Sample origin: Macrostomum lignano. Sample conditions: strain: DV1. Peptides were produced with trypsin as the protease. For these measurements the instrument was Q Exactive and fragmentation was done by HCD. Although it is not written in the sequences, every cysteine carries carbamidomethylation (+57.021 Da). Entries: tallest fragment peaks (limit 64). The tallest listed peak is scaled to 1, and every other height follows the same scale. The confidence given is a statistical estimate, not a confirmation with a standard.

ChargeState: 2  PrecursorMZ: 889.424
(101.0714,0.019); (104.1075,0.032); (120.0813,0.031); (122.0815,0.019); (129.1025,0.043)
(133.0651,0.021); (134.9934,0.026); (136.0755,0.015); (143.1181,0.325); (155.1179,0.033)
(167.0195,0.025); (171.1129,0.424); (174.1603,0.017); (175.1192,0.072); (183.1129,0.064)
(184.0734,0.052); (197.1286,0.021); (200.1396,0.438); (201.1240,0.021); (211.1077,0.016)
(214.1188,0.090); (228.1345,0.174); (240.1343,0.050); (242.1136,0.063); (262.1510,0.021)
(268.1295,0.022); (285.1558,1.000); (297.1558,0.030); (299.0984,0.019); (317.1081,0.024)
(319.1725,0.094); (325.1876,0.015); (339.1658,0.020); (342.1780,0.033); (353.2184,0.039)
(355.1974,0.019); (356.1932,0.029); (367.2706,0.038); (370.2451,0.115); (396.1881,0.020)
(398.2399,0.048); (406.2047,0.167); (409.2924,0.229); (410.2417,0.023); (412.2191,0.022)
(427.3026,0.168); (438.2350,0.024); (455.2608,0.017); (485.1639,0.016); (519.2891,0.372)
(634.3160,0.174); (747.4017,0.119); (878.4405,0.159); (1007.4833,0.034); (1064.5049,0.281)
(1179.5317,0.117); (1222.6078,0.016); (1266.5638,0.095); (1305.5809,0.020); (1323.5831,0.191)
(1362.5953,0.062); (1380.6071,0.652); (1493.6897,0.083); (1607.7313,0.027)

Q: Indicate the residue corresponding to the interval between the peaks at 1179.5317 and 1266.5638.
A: Measured gap 87.0321 versus residue mass 87.0320: a match to serine (S).

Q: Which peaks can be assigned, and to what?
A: 143.12: a2, 171.11: b2, 175.12: y1, 183.11: int. LS-18, 200.14: int. NI-28, 201.12: int. LS, 214.12: int. VN, 228.13: int. NI, 262.15: y2, 268.13: b3-17, 285.16: b3, 317.11: int. GGSD, 319.17: y3, 342.18: int. NIGG, 370.25: a4, 398.24: b4, 406.20: y4, 438.24: b5-17, 455.26: b5, 519.29: y5, 634.32: y6, 747.40: y7, 878.44: y8, 1007.48: y9, 1064.50: y10, 1179.53: y11, 1266.56: y12, 1305.58: y13-18, 1323.58: y13, 1362.60: y14-18, 1380.61: y14, 1493.69: y15, 1607.73: y16

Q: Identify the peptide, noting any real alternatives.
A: AVNIGGSDGEMLDLSGSR
Probability: 99%

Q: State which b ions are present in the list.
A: b2, b3, b4 and b5.